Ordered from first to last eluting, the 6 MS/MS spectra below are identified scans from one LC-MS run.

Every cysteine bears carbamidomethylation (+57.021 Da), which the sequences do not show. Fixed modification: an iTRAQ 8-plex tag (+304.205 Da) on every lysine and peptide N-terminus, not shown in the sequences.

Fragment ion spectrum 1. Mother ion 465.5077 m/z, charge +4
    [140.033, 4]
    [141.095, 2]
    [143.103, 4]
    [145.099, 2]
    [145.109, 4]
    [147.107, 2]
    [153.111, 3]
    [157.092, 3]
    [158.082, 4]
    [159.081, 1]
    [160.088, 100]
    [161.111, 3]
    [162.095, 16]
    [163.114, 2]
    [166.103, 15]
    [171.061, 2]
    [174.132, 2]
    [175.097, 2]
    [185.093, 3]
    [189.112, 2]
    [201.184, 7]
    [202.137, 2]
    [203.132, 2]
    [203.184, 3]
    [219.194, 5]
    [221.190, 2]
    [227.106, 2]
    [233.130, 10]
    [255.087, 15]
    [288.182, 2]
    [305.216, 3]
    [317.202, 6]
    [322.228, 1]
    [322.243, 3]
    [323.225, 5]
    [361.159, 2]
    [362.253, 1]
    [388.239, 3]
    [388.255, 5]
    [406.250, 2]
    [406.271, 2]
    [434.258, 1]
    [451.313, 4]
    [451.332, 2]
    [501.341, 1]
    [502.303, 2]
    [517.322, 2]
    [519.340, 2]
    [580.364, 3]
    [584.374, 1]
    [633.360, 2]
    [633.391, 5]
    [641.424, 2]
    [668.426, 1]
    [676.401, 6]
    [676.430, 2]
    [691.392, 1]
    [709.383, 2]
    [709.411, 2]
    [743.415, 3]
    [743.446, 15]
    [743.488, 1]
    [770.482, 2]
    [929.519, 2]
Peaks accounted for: intact tag at 305.216, y1 at 451.313, b2-H2O at 501.341, b2 at 519.340, y2 at 580.364, b3 at 633.391, y3-H2O at 691.392, y3 at 709.411
Candidate: TLNMTTSPEEK
Estimated confidence: high, 90%
Other candidates: none
Calculated mass: 1857.9967 Da; Explained intensity: 6%; Source protein: GMP synthase [glutamine-hydrolyzing] (Gmps, Q3THK7); Residues: 326-336; Residues whose order the peaks leave open: T1-L2, M4-P8

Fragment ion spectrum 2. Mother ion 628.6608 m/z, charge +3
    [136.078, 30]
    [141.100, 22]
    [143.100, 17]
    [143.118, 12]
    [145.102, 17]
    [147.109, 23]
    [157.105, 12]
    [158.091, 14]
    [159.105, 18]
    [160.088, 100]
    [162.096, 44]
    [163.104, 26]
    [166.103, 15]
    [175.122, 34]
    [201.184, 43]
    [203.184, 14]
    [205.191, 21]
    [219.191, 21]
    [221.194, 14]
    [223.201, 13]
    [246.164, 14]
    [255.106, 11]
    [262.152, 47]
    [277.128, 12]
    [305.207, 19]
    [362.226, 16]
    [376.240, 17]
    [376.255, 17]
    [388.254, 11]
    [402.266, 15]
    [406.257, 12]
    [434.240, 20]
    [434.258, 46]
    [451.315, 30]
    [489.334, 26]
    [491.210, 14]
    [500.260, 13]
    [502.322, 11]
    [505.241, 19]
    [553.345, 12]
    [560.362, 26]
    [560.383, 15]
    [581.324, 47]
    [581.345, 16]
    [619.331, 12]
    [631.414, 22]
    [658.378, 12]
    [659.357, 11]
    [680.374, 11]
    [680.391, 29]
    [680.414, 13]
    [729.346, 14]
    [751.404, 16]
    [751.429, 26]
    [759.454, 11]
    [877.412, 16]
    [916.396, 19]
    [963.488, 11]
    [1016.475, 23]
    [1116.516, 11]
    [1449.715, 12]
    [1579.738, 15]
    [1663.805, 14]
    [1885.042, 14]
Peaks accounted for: y1-NH3 at 158.091, y1 at 175.122, a1 at 406.257, b1 at 434.258, y4-NH3 at 500.260, b2 at 581.324, b3 at 680.391, b4 at 751.429, y9-H2O at 1016.475, y10-NH3 at 1116.516
Candidate: EFVAVTGTEEDRAR
Estimated confidence: high, 90%
Other candidates: none
Calculated mass: 1882.9692 Da; Explained intensity: 19%; Source protein: NSFL1 cofactor p47 (Nsfl1c, Q9CZ44); Residues: 11-24; Residues whose order the peaks leave open: V5-A13

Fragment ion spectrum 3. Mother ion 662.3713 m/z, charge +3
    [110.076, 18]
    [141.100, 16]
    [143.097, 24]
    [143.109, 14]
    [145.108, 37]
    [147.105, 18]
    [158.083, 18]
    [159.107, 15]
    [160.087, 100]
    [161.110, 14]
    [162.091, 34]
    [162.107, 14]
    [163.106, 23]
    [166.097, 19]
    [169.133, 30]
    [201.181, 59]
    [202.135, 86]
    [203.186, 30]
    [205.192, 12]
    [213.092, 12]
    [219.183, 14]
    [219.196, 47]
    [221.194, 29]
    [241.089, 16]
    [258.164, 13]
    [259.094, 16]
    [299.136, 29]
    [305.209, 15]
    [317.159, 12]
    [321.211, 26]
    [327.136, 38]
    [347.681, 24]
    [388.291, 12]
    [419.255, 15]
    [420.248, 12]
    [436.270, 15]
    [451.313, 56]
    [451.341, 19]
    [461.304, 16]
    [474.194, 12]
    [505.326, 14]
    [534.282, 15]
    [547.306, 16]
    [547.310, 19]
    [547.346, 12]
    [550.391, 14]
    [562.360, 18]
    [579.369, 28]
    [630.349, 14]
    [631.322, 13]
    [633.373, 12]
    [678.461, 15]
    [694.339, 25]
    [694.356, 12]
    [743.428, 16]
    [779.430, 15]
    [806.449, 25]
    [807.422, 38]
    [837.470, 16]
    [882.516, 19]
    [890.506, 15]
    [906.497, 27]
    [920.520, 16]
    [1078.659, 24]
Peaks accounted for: intact tag at 305.209, b1 at 419.255, y1 at 451.313, b2 at 547.310, y2-NH3 at 562.360, y2 at 579.369, b3-CH4SO at 630.349, b3 at 694.356, b4-CH4SO at 743.428, a4 at 779.430, b4 at 807.422, b5 at 920.520
Candidate: NQM(+15.99)LIEEEVQK
Estimated confidence: high, 90%
Other candidates: none
Calculated mass: 1984.0761 Da; Explained intensity: 18%; Source protein: Ubiquitin carboxyl-terminal hydrolase isozyme L5 (Uchl5, Q9WUP7); Residues: 267-277; Residues whose order the peaks leave open: E6-V9

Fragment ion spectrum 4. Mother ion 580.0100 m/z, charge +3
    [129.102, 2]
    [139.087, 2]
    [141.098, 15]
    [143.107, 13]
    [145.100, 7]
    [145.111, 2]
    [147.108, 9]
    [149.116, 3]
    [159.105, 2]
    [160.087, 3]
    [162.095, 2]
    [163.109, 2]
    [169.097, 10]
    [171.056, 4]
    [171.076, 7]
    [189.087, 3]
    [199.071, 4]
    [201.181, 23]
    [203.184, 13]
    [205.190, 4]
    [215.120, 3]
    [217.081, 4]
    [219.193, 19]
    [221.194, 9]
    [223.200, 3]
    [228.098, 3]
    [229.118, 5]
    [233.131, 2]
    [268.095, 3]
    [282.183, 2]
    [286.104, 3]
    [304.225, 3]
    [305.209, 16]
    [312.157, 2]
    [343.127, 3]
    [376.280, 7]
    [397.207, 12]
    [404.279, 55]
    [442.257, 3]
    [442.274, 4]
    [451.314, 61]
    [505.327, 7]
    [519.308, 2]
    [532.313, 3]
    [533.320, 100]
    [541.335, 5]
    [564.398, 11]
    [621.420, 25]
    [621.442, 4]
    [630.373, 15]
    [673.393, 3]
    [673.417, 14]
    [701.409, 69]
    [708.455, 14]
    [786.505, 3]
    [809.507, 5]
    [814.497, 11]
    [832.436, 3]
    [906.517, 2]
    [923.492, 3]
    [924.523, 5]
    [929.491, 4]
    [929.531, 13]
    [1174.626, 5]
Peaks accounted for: internal PA at 169.097, internal TS-H2O at 171.076, internal TS at 189.087, internal DT-H2O at 199.071, internal DT at 217.081, internal ID at 229.118, intact tag at 305.209, a1 at 376.280, internal PAID at 397.207, b1 at 404.279, y1 at 451.314, a2 at 505.327, y7++ at 519.308, b2 at 533.320, y2 at 564.398, y3 at 621.420, b3 at 630.373, a4 at 673.417, b4 at 701.409, y4 at 708.455, y5 at 809.507, b5 at 814.497, y6-H2O at 906.517, y6 at 924.523, b6 at 929.531, b9 at 1174.626
Candidate: VEPAIDTSGIK
Estimated confidence: very high, 99%
Other candidates: none
Calculated mass: 1737.0134 Da; Explained intensity: 71%; Source protein: Filamin-B (Flnb, Q80X90); Residues: 1222-1232; Residues whose order the peaks leave open: none

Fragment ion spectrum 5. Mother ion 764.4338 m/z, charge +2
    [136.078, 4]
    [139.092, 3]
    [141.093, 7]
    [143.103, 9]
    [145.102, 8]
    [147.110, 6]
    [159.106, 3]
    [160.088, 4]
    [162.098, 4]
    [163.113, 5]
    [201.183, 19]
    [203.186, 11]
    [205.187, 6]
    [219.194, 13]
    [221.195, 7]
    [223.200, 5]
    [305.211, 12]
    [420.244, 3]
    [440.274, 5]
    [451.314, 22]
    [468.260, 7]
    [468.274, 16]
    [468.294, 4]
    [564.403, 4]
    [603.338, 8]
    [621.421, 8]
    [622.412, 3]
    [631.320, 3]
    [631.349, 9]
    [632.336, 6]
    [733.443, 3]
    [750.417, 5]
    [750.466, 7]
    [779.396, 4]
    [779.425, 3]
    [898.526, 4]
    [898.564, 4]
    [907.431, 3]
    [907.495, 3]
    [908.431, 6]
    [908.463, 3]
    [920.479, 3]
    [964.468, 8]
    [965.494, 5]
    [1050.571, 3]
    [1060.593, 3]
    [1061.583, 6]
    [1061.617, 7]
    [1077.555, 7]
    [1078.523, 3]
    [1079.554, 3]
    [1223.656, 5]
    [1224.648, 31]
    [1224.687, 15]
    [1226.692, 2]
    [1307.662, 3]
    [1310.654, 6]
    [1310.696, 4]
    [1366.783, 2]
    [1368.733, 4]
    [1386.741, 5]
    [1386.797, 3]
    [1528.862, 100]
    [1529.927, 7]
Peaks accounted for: imm Y at 136.078, intact tag at 305.211, a1 at 440.274, y1 at 451.314, b1 at 468.274, y2 at 564.403, a2 at 603.338, y3 at 621.421, y4-NH3 at 733.443, a3 at 750.417, y4 at 750.466, b5 at 964.468, y6 at 1060.593, b6 at 1077.555
Candidate: YYFEGIK
Estimated confidence: very high, 99%
Other candidates: none
Calculated mass: 1526.8594 Da; Explained intensity: 22%; Source protein: Activator of 90 kDa heat shock protein ATPase homolog 1 (Ahsa1, Q8BK64); Residues: 322-328; Residues whose order the peaks leave open: Y2-F3

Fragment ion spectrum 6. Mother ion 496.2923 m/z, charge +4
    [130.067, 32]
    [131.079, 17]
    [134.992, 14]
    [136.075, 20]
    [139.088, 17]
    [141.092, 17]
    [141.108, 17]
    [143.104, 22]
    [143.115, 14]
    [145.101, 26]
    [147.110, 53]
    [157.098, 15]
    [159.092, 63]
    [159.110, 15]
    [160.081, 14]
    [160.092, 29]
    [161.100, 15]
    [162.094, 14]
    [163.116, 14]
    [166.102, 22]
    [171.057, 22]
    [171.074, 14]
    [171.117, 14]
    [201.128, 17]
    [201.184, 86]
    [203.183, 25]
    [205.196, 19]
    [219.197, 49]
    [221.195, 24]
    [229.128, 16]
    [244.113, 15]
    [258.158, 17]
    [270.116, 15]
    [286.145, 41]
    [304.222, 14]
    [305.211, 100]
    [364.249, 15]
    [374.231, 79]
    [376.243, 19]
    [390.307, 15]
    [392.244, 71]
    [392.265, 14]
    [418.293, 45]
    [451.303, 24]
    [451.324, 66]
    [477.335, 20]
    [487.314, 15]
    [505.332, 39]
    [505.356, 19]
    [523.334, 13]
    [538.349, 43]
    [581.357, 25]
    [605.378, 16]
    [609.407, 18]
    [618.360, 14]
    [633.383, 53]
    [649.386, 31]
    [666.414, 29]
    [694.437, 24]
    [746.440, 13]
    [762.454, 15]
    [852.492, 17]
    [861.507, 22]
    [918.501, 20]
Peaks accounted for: imm W at 159.092, a1 at 364.249, b1 at 392.244, y1 at 451.324, a2 at 477.335, b2-H2O at 487.314, b2 at 505.332, y2 at 538.349, b3 at 633.383, y4-NH3 at 649.386, y4 at 666.414, y5 at 852.492, b5 at 861.507
Candidate: SIQLDGLVWGASK
Estimated confidence: very high, 99%
Other candidates: none
Calculated mass: 1981.1458 Da; Explained intensity: 28%; Source protein: Elongation factor 1-delta (Eef1d, P57776); Residues: 220-232; Residues whose order the peaks leave open: L4-D5, G6-V8, G10-A11

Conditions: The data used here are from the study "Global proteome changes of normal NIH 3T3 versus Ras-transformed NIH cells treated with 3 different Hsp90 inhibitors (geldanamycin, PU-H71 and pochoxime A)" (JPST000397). organism=Mus musculus. Conditions of this sample: material: cultured fibroblast cells; time: 24 h treatment; medium: DMEM with 10% fetal bovine serum; mixed in run: normal NIH-3T3 and Ras-transformed NIH-3T3 cells treated with vehicle (DMSO), geldanamycin, PU-H71 or pochoxime A. Proteolysis was carried out with trypsin. The instrument was TripleTOF 5600.